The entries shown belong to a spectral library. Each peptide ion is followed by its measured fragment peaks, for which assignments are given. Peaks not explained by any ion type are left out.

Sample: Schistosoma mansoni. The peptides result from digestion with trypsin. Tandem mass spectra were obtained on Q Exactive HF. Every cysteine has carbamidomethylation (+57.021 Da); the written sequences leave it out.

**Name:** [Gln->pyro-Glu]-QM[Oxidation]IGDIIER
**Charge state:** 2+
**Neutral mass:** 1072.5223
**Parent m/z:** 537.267
m/e | Abundance | ion
86.097 | 100 | immonium L/I
175.118 | 11 | y1
195.076 | 9 | b2-CH4SO
259.074 | 15 | b2
417.245 | 9 | y3
530.327 | 18 | y4
645.357 | 6 | y5
702.377 | 25 | y6
815.460 | 6 | y7
Conf.: 99%